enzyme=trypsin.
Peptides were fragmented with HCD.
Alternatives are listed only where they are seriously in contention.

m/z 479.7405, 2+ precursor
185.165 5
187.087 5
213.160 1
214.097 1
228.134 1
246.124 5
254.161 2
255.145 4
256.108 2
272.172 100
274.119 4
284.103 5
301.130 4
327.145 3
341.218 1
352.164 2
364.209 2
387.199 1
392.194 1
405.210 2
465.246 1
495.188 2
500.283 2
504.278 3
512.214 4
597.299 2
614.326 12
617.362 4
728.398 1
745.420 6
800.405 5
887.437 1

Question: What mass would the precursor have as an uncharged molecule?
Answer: Mass (neutral) 957.466 Da, computed as (m/z − 1.00728) × 2.

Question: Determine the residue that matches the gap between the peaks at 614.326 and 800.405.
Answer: The peaks are 186.079 apart, matching tryptophan (W) with residue mass 186.079.

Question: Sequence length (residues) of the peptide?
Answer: Residue count: 8.

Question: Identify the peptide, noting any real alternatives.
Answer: ASWNLDPR
P(correct): 99%
Competing matches: n/a

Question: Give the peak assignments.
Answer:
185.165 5 ?
187.087 5 ?
213.160 1 ?
214.097 1 ?
228.134 1 NL internal
246.124 5 SW-28 internal
254.161 2 y(2)-18
255.145 4 y(2)-17
256.108 2 SW-18 internal
272.172 100 y(2)
274.119 4 SW internal
284.103 5 ?
301.130 4 WN internal
327.145 3 b(3)-18
341.218 1 ?
352.164 2 ?
364.209 2 ?
387.199 1 y(3)
392.194 1 y(6)-17^2
405.210 2 ?
465.246 1 ?
495.188 2 ?
500.283 2 y(4)
504.278 3 ?
512.214 4 ?
597.299 2 y(5)-17
614.326 12 y(5)
617.362 4 ?
728.398 1 ?
745.420 6 ?
800.405 5 y(6)
887.437 1 y(7)
Further peaks fit a co-eluting peptide: VIQLVTER, 2+, precursor 479.29. Ions: 213.16 b(2), 341.22 b(3), 405.21 y(3), 504.28 y(4), 617.36 y(5), 745.42 y(6)